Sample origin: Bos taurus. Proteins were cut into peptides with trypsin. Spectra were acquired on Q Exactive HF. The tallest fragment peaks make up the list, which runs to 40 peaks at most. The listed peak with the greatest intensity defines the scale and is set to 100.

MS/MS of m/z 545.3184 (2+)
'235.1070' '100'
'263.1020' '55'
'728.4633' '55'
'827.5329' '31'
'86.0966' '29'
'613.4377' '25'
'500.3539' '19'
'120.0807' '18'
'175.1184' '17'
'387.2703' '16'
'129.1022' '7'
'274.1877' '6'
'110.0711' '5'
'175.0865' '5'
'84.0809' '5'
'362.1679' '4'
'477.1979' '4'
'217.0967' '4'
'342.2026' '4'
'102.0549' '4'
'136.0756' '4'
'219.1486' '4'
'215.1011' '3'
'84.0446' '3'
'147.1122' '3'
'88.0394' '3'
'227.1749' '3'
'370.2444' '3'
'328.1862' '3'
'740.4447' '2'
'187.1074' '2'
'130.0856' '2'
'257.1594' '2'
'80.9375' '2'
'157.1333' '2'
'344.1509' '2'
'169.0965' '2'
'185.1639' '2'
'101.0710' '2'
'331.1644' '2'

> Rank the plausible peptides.
DFVDLILVR
Probability correct: 0.99

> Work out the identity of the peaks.
imm L/I: 86.0966
a(1): 88.0394
imm F: 120.0807
y(1): 175.1184
int. VD-28: 187.1074
int. VD: 215.1011
int. LI: 227.1749
a(2): 235.1070
y(2)-17: 257.1594
b(2): 263.1020
y(2): 274.1877
int. VDL: 328.1862
int. DLI: 342.2026
b(3): 362.1679
y(3)-17: 370.2444
y(3): 387.2703
b(4): 477.1979
y(4): 500.3539
y(5): 613.4377
y(6): 728.4633
y(7): 827.5329